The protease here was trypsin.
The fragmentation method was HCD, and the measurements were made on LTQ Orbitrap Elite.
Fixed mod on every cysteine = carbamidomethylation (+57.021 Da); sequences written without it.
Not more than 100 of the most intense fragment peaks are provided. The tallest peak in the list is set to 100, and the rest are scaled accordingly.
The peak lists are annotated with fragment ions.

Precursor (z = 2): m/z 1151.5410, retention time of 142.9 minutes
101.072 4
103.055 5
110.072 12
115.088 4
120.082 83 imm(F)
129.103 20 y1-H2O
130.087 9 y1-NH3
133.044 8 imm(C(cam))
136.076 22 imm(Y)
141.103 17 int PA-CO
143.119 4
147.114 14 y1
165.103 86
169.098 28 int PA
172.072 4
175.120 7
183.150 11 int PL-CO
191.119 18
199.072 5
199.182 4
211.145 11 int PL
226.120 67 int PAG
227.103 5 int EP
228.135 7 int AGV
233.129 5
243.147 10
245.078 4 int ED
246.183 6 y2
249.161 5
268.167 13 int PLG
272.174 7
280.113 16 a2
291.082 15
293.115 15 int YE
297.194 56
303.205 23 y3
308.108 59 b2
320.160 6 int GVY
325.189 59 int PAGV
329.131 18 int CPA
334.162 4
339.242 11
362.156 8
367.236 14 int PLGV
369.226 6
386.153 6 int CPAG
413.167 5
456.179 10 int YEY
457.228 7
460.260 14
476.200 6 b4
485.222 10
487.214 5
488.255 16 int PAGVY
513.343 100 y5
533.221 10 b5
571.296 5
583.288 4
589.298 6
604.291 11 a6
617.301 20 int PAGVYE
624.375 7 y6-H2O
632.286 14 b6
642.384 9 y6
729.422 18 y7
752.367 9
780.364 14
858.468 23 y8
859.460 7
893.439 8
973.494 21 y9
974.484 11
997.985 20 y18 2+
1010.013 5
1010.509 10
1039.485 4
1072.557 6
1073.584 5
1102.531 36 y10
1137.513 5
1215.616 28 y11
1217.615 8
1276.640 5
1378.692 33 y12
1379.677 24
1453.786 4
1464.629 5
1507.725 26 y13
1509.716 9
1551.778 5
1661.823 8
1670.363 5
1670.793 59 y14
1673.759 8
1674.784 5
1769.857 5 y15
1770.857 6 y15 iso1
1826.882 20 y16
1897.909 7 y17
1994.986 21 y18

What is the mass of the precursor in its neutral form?
Multiplying (m/z − 1.00728) by 2 gives a neutral mass of 2301.067 Da.

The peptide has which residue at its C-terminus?
It is lysine (K).

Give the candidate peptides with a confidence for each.
FCPAGVYEYIEDESEPLGVK [secure]

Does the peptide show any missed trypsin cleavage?
It has none.

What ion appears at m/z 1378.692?
What appears at m/z 1378.692 is y12, namely the last 12 residues (YIEDESEPLGVK), charge 1+.

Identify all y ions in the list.
y1, y2, y3, y5, y6, y7, y8, y9, y10, y11, y12, y13, y14, y15, y16, y17 and y18.

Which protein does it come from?
Electron transfer flavoprotein-ubiquinone oxidoreductase (CAALFM_C501960CA, A0A1D8PNB3), residues 569 to 588.